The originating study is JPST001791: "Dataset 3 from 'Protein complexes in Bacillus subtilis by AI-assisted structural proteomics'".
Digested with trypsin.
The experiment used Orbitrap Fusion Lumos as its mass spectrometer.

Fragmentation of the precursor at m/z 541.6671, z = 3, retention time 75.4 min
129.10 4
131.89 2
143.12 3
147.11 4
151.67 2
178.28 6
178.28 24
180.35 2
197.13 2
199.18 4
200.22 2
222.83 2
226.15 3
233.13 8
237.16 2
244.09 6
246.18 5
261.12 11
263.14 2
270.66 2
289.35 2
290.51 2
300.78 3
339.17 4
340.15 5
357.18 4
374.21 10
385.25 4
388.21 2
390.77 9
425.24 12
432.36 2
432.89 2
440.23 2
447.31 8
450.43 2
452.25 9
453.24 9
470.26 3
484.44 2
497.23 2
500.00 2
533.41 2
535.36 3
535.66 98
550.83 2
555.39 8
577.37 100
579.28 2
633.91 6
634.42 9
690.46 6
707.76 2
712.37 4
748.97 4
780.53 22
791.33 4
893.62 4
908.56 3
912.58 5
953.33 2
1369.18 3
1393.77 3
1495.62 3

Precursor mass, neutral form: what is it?
1621.979 Da. Working: subtract the proton mass 1.00728 from the m/z, then multiply by 3.

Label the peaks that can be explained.
147.11	y1 +K
246.18	y2 +V
555.39	y5 +PVL
780.53	y7 +PK
390.77	y7++
893.62	y8 +L
447.31	y8++
577.37	y10++ +PY
633.91	y11++ +I
690.46	y12++ +L
244.09	b2 +QD
357.18	b3 +L
470.26	b4 +I
129.10	y1-H2O
339.17	b3-H2O
340.15	b3-NH3
452.25	b4-H2O
453.24	b4-NH3
712.37	b6-H2O
535.66	precursor-H2O+++
197.13	internal-PV
226.15	internal-PK
233.13	internal-PY-CO
261.12	internal-PY
374.21	internal-IPY
535.36	internal-PKPVL
634.42	y11++ isotope

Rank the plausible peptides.
QDLIPYLPKPVLVK - confident

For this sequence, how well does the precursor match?
Error -0.8 ppm vs. calculated m/z 541.6675.

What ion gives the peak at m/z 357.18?
Peak at m/z 357.18, assigned b3: the first 3 residues (QDL), charge 1+.

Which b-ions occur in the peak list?
b2, b3 and b4.

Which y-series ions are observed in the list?
y1, y2, y5, y7, y8, y10, y11 and y12.